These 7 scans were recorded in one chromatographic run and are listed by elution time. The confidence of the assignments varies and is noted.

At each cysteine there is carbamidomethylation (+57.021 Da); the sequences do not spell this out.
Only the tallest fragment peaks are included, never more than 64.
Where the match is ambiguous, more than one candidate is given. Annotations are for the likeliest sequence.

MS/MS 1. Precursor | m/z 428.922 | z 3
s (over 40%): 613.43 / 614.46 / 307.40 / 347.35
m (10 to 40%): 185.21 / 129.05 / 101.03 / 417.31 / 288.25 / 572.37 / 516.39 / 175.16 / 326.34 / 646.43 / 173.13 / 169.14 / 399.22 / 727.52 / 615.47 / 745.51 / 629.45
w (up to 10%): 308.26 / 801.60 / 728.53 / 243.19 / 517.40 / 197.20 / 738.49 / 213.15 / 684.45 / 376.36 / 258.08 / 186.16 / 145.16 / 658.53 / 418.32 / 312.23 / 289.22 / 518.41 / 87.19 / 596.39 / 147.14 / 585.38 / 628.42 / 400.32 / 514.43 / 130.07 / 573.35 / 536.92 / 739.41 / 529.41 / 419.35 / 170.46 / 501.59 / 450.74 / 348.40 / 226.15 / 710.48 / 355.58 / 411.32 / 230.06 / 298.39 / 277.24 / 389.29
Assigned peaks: none made
Top candidate: no peptide assigned

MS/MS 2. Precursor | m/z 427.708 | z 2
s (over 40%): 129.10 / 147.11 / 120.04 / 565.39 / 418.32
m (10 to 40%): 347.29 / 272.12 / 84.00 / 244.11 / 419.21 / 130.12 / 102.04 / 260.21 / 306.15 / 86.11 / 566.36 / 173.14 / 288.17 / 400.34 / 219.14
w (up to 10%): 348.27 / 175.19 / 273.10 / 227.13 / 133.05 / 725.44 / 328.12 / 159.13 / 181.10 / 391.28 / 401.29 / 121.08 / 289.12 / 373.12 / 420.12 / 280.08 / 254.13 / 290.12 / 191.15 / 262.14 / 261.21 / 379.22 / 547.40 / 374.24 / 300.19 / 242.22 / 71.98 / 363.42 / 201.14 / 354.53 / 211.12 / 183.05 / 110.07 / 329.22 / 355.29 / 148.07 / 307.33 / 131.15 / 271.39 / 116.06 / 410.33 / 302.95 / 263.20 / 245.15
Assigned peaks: imm. L/I at 86.11, a1 at 102.04, imm. F at 120.04, y1-H2O at 129.10, y1 at 147.11, y2-H2O at 242.22, y2 at 260.21, a2 at 262.14, b2-H2O at 272.12, y3 at 347.29, y4-H2O at 400.34, y4 at 418.32, y5-H2O at 547.40, y5 at 565.39, y5 isotope at 566.36, y6 at 725.44
Top candidate: ECFASLK 98%

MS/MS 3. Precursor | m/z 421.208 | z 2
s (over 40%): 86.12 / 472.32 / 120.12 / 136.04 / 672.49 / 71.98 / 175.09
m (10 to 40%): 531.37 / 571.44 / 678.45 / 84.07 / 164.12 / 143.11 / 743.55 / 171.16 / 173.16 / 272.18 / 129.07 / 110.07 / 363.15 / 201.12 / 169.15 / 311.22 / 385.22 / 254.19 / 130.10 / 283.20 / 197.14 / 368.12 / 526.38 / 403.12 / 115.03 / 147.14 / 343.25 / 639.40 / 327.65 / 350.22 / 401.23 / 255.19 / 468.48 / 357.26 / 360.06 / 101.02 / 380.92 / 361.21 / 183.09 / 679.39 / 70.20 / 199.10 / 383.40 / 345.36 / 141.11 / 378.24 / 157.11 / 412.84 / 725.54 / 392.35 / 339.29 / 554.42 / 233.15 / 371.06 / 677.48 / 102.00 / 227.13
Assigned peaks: none made
Top candidate: unknown

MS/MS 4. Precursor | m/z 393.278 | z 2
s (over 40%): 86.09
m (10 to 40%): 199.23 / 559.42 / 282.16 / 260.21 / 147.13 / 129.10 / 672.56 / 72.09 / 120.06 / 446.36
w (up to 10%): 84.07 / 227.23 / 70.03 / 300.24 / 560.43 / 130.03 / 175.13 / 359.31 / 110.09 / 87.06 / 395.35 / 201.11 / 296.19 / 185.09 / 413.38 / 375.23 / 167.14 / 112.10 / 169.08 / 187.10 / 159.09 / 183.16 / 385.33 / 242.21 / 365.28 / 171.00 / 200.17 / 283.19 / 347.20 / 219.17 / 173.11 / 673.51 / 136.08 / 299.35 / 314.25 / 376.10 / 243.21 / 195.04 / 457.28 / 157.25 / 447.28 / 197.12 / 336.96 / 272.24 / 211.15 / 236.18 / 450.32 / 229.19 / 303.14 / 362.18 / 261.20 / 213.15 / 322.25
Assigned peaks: none made
Top candidate: no reliable match

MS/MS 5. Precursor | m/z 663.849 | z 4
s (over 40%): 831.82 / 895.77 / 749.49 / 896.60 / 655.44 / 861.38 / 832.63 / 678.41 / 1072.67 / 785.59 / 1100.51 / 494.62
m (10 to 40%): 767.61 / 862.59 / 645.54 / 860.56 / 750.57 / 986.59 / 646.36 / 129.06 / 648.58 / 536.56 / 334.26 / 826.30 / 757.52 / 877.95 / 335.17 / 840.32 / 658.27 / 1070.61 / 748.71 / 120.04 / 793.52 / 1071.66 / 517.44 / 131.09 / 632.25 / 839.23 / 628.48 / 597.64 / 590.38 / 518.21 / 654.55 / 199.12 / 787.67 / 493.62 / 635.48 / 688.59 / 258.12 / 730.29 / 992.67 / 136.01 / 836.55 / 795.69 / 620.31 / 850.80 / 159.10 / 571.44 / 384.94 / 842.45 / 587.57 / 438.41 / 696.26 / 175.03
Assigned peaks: none made
Top candidate: unknown

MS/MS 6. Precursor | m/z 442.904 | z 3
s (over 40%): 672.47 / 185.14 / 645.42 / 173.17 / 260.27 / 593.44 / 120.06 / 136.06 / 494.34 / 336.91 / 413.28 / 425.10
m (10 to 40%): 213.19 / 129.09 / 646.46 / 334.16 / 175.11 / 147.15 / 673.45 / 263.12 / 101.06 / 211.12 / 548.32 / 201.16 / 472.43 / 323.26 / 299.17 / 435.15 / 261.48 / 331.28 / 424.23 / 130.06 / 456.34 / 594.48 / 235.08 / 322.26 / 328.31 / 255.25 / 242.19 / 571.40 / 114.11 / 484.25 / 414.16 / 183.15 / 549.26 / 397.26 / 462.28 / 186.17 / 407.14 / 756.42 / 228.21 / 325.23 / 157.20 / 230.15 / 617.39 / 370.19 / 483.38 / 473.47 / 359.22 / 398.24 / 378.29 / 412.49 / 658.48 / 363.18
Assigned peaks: none made
Top candidate: no reliable match

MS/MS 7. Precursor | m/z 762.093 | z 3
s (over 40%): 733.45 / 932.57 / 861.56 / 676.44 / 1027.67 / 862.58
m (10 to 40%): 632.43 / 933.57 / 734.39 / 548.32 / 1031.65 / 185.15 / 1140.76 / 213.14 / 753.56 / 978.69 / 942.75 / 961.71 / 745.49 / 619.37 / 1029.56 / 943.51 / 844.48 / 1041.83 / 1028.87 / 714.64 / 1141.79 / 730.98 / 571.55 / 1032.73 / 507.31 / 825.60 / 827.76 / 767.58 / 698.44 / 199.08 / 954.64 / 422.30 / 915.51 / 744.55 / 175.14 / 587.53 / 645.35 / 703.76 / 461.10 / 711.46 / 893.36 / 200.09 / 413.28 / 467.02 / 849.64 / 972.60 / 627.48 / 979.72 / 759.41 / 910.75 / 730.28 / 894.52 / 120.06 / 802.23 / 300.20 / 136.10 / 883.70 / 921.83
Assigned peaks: none made
Top candidate: no peptide assigned

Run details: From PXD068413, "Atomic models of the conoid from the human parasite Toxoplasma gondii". Material from Toxoplasma gondii was analysed. The protease used was trypsin. What were the spectra measured on? Orbitrap Eclipse. MS2 resolution: low (0.5 m/z tolerance).